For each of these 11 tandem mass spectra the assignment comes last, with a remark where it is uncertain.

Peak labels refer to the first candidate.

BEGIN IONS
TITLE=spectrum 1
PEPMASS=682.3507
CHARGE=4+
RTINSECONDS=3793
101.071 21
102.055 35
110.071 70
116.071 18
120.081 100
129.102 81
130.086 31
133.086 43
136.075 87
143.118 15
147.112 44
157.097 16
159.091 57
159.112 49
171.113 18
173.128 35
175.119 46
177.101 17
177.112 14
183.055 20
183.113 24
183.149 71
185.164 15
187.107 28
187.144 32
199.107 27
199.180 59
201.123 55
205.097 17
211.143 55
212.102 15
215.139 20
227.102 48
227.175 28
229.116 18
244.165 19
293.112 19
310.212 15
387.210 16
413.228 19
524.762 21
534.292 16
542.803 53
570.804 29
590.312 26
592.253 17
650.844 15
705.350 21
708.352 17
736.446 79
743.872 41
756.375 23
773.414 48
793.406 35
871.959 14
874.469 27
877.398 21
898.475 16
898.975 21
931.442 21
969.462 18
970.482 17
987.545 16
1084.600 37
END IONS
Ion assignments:
| m/z | ion |
|---|---|
| 175.119 | y1 |
| 413.228 | y3 |
| 736.446 | y6 |
| 987.545 | y8 |
| 1084.600 | y9 |
| 542.803 | y9^2 |
| 650.844 | y11^2 |
| 708.352 | y12^2 |
| 743.872 | y13^2 |
| 793.406 | y14^2 |
| 898.475 | y16^2 |
| 227.175 | b2 |
| 705.350 | b6 |
| 931.442 | b8 |
| 534.292 | y9-NH3^2 |
| 199.180 | a2 |
| 310.212 | int PLV |
| 102.055 | Imm-E |
| 110.071 | Imm-H |
| 136.075 | Imm-Y |
| 898.975 | y16^2+i |
Top hit: IIADYEPEPLVADTDPNHPLLHTR (confident, 99%)
Modified residues: none; Order not fixed by the main ion series: A3-E6, P7-E8, P9-L10, T14-D15, N17-H18, P19-L21, H22-T23

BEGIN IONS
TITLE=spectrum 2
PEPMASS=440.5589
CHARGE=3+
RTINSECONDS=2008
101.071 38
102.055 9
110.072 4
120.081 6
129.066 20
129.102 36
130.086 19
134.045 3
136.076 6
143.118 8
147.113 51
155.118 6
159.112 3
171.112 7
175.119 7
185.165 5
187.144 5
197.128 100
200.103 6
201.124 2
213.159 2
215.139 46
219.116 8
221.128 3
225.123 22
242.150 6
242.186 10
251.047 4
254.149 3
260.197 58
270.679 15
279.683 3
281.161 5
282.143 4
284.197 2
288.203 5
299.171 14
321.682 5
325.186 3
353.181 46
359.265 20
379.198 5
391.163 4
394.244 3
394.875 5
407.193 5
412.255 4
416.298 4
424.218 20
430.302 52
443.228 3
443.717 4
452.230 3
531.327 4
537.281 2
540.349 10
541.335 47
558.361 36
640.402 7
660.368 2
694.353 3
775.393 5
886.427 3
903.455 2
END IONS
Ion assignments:
| m/z | ion |
|---|---|
| 175.119 | y1 |
| 288.203 | y2 |
| 416.298 | y3 |
| 531.327 | y4 |
| 660.368 | y5 |
| 775.393 | y6 |
| 903.455 | y7 |
| 452.230 | y7^2 |
| 537.281 | y9^2 |
| 321.682 | y5-H2O^2 |
| 379.198 | y6-H2O^2 |
| 886.427 | y7-NH3 |
| 443.228 | y7-H2O^2 |
| 443.717 | y7-NH3^2 |
| 219.116 | a2 |
| 101.071 | Imm-Q |
| 102.055 | Imm-E |
Top hit: M[Oxidation]VGLQDEDKIR (probable, 90%)
Modified residues: oxidation on M1; Order not fixed by the main ion series: M1-V2, G3-L4

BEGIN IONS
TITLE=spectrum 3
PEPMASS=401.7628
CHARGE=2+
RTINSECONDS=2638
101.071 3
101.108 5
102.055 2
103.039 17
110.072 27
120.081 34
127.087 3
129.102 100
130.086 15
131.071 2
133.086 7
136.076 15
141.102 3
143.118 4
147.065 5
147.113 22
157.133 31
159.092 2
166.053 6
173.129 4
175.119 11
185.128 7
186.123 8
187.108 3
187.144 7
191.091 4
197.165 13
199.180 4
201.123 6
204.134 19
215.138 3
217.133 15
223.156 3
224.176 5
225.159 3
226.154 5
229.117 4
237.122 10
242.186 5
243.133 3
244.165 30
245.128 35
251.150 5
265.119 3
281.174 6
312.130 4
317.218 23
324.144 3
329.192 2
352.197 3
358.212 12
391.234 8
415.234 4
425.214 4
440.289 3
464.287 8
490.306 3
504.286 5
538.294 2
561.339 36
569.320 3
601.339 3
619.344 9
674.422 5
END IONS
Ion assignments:
| m/z | ion |
|---|---|
| 147.113 | y1 |
| 204.134 | y2 |
| 317.218 | y3 |
| 464.287 | y4 |
| 561.339 | y5 |
| 281.174 | y5^2 |
| 674.422 | y6 |
| 242.186 | b2 |
| 129.102 | y1-H2O |
| 130.086 | y1-NH3 |
| 186.123 | y2-H2O |
| 187.108 | y2-NH3 |
| 224.176 | b2-H2O |
| 225.159 | b2-NH3 |
| 101.108 | a1 |
| 358.212 | int LPF |
| 415.234 | int PFIG |
| 120.081 | Imm-F |
Top hit: KLPFIGK (confident, 99%)
Modified residues: none; Order not fixed by the main ion series: none

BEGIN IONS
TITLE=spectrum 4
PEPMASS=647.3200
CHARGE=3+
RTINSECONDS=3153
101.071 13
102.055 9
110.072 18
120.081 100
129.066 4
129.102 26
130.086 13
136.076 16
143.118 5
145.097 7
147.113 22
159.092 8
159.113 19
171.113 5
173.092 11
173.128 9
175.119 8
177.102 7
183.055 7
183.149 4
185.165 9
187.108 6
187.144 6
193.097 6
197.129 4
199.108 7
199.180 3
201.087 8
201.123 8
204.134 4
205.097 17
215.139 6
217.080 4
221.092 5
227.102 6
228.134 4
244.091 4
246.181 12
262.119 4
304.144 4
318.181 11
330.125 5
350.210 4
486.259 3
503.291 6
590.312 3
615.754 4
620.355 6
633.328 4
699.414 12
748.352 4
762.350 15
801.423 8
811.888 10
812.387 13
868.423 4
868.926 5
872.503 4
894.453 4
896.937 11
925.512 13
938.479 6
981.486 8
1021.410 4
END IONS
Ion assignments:
| m/z | ion |
|---|---|
| 147.113 | y1 |
| 246.181 | y2 |
| 762.350 | y12^2 |
| 811.888 | y13^2 |
| 868.423 | y14^2 |
| 896.937 | y15^2 |
| 205.097 | b2 |
| 318.181 | b3 |
| 129.102 | y1-H2O |
| 130.086 | y1-NH3 |
| 486.259 | y4-NH3 |
| 177.102 | a2 |
| 101.071 | Imm-Q |
| 102.055 | Imm-E |
| 120.081 | Imm-F |
| 812.387 | y13^2+i |
| 868.926 | y14^2+i |
Top hit: FGLVTNREEFEDQEVK (probable, 90%)
Modified residues: none; Order not fixed by the main ion series: T5-E14

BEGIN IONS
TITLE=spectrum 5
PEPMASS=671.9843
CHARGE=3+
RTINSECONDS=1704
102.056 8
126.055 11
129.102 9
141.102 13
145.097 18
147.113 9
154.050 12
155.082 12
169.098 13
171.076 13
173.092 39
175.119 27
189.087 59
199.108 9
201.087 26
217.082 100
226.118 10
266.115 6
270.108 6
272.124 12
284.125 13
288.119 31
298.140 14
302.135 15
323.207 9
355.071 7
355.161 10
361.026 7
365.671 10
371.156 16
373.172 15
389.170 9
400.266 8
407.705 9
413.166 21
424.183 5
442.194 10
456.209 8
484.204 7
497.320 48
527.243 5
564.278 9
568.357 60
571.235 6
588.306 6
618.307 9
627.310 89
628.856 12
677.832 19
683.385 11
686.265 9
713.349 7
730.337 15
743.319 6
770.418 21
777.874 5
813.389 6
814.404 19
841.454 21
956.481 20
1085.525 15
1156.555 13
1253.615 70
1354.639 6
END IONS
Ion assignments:
| m/z | ion |
|---|---|
| 175.119 | y1 |
| 400.266 | y3 |
| 497.320 | y4 |
| 568.357 | y5 |
| 683.385 | y6 |
| 770.418 | y7 |
| 841.454 | y8 |
| 956.481 | y9 |
| 1085.525 | y10 |
| 1156.555 | y11 |
| 1253.615 | y12 |
| 627.310 | y12^2 |
| 677.832 | y13^2 |
| 713.349 | y14^2 |
| 777.874 | y15^2 |
| 813.389 | y16^2 |
| 217.082 | b2 |
| 288.119 | b3 |
| 389.170 | b4 |
| 618.307 | y12-H2O^2 |
| 270.108 | b3-H2O |
| 371.156 | b4-H2O |
| 442.194 | b5-H2O |
| 571.235 | b6-H2O |
| 743.319 | b8-H2O |
| 189.087 | a2 |
| 141.102 | int PA-CO |
| 145.097 | int AT-CO |
| 155.082 | int AT-H2O |
| 169.098 | int PA |
| 173.092 | int AT |
| 199.108 | int TP |
| 201.087 | int EA |
| 272.124 | int AEA |
| 284.125 | int DAP |
| 298.140 | int PAE |
| 302.135 | int EAT |
| 323.207 | int PPK |
| 373.172 | int EATA |
| 413.166 | int PAED |
| 484.204 | int PAEDA |
| 102.056 | Imm-E |
Top hit: SEATAEATPAEDASDAPPKR (confident, 99%)
Modified residues: none; Order not fixed by the main ion series: S1-E2, P18-K19

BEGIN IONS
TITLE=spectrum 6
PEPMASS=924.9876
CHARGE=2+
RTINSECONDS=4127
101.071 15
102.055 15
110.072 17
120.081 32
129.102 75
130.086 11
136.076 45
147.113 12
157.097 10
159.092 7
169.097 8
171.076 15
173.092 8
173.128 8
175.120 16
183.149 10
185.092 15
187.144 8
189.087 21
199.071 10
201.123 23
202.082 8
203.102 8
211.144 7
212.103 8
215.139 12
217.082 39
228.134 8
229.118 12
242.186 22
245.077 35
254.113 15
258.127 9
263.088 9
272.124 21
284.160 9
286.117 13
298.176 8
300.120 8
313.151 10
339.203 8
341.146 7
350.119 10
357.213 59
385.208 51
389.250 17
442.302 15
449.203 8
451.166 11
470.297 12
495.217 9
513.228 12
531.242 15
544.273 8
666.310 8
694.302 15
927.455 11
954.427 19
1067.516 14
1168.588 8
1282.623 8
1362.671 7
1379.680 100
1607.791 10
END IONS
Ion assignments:
| m/z | ion |
|---|---|
| 175.120 | y1 |
| 389.250 | y3 |
| 1168.588 | y10 |
| 1282.623 | y11 |
| 1379.680 | y12 |
| 1607.791 | y14 |
| 242.186 | b2 |
| 357.213 | b3 |
| 470.297 | b4 |
| 339.203 | b3-H2O |
| 442.302 | a4 |
| 313.151 | int PNT |
| 102.055 | Imm-E |
| 120.081 | Imm-F |
Top hit: IKDIPNTLSSFEDLTR (confident, 99%)
Modified residues: none; Order not fixed by the main ion series: I1-K2, T7-D13, L14-T15

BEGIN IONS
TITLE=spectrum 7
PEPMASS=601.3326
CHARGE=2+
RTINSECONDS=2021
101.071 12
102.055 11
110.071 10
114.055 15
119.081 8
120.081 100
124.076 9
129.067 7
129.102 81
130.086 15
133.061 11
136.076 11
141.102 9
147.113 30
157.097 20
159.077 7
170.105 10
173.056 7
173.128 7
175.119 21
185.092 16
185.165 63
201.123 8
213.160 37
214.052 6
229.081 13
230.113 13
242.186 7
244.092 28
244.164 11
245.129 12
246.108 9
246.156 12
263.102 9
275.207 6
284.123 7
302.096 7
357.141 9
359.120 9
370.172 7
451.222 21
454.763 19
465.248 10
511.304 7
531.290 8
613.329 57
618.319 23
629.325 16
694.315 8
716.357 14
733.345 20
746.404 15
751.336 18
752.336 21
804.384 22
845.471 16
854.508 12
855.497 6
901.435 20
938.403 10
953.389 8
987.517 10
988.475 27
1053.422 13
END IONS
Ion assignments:
| m/z | ion |
|---|---|
| 147.113 | y1 |
| 230.113 | b2 |
| 613.329 | b6 |
| 129.102 | y1-H2O |
| 130.086 | y1-NH3 |
| 284.123 | b3-NH3 |
| 101.071 | Imm-Q |
Top hit: TQAQALLANSGK (possible, 50%)

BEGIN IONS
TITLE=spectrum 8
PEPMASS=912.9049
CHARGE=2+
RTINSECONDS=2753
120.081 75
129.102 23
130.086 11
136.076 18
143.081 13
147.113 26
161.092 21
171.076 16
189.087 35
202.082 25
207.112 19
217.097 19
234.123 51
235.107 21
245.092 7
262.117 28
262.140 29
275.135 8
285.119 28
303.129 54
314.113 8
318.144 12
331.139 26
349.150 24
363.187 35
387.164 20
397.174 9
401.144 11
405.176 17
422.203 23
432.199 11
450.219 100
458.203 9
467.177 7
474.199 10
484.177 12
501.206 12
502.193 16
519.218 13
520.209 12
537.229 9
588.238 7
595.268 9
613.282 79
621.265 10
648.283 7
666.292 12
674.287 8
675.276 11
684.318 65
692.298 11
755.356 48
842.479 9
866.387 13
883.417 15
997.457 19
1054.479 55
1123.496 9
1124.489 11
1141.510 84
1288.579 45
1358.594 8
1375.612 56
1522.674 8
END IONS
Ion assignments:
| m/z | ion |
|---|---|
| 147.113 | y1 |
| 262.140 | y2 |
| 363.187 | y3 |
| 450.219 | y4 |
| 613.282 | y5 |
| 684.318 | y6 |
| 755.356 | y7 |
| 883.417 | y8 |
| 997.457 | y9 |
| 1054.479 | y10 |
| 1288.579 | y12 |
| 1522.674 | y14 |
| 189.087 | b2 |
| 303.129 | b3 |
| 537.229 | b5 |
| 129.102 | y1-H2O |
| 130.086 | y1-NH3 |
| 595.268 | y5-H2O |
| 866.387 | y8-NH3 |
| 1124.489 | y11-NH3 |
| 1358.594 | y13-NH3 |
| 171.076 | b2-H2O |
| 285.119 | b3-H2O |
| 519.218 | b5-H2O |
| 666.292 | b6-H2O |
| 161.092 | a2 |
| 275.135 | a3 |
| 143.081 | int AA |
| 202.082 | int SN |
| 207.112 | int FS-CO |
| 217.097 | int FS-H2O |
| 234.123 | int NF-CO |
| 235.107 | int FS |
| 262.117 | int NF |
| 331.139 | int SNF-H2O |
| 349.150 | int SNF |
| 387.164 | int SGNQ |
| 467.177 | int YSTD |
| 120.081 | Imm-F |
| 136.076 | Imm-Y |
Top hit: TSNFSFSGNQAAYSTDK (confident, 99%)
Modified residues: none; Order not fixed by the main ion series: T1-S2, F4-S5, F6-S7

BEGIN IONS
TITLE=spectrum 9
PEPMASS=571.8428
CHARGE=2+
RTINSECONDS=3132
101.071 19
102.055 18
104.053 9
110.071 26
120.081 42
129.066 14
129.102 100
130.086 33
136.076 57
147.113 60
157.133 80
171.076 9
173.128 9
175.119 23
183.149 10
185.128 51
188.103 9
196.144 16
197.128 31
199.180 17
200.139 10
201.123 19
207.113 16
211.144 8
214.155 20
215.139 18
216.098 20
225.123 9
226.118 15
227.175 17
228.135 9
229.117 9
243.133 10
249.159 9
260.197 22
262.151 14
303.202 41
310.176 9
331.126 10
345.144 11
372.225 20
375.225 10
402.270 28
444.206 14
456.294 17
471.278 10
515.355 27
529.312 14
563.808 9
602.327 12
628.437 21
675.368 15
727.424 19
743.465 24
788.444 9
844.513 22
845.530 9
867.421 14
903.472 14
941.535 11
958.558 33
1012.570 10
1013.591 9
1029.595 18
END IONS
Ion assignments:
| m/z | ion |
|---|---|
| 147.113 | y1 |
| 303.202 | y3 |
| 402.270 | y4 |
| 515.355 | y5 |
| 628.437 | y6 |
| 743.465 | y7 |
| 844.513 | y8 |
| 958.558 | y9 |
| 1029.595 | y10 |
| 185.128 | b2 |
| 129.102 | y1-H2O |
| 130.086 | y1-NH3 |
| 941.535 | y9-NH3 |
| 1012.570 | y10-NH3 |
| 157.133 | a2 |
| 331.126 | int NTD |
| 444.206 | int NTDI |
Top hit: LANTDILVGVK (confident, 99%)
Modified residues: none; Order not fixed by the main ion series: G9-V10

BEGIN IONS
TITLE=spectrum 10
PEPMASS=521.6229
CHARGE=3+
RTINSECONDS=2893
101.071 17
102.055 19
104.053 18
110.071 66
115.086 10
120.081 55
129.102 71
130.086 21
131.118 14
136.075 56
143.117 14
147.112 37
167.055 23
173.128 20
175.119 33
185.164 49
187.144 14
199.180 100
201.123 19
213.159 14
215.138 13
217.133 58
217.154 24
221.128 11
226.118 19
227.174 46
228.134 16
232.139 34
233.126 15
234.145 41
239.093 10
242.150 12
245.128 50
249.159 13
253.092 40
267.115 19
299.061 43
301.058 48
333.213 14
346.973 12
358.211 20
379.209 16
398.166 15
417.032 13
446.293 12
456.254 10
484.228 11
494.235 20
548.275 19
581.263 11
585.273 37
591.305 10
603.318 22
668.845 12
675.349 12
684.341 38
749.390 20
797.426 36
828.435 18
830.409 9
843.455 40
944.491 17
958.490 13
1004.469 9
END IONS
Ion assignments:
| m/z | ion |
|---|---|
| 147.112 | y1 |
| 234.145 | y2 |
| 333.213 | y3 |
| 446.293 | y4 |
| 843.455 | y8 |
| 958.490 | y9 |
| 548.275 | y10^2 |
| 668.845 | y12^2 |
| 227.174 | b2 |
| 129.102 | y1-H2O |
| 130.086 | y1-NH3 |
| 215.138 | y4-NH3^2 |
| 199.180 | a2 |
| 379.209 | int LQH |
| 398.166 | int DPNA |
| 494.235 | int LQHD |
| 101.071 | Imm-Q |
| 110.071 | Imm-H |
Top hit: LLLQHDPNADIVSK (confident, 99%)
Modified residues: none; Order not fixed by the main ion series: L3-Q4, P7-D10

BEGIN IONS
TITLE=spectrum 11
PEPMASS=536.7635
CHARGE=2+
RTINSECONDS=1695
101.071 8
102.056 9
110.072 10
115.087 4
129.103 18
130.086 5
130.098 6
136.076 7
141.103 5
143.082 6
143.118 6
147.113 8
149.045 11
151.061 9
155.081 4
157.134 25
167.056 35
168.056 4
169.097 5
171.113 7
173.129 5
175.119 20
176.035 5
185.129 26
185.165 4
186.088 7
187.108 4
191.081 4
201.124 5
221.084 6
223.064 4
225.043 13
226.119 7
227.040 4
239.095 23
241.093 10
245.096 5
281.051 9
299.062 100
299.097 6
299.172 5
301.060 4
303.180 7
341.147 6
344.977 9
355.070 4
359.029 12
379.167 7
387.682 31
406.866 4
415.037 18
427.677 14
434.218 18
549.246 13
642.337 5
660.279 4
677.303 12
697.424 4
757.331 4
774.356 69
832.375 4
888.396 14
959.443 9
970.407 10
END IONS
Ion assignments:
| m/z | ion |
|---|---|
| 175.119 | y1 |
| 303.180 | y2 |
| 434.218 | y3 |
| 549.246 | y4 |
| 677.303 | y5 |
| 774.356 | y6 |
| 387.682 | y6^2 |
| 888.396 | y7 |
| 959.443 | y8 |
| 185.129 | b2 |
| 299.172 | b3 |
| 660.279 | y5-NH3 |
| 757.331 | y6-NH3 |
| 379.167 | y6-NH3^2 |
| 157.134 | a2 |
| 341.147 | int PQD |
| 101.071 | Imm-Q |
Top hit: LANPQDMQR (confident, 99%)
Modified residues: none; Order not fixed by the main ion series: none

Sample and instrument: Taxon: Drosophila melanogaster. The proteins underwent trypsin digestion. MS instrument: Q Exactive | fragmentation: HCD.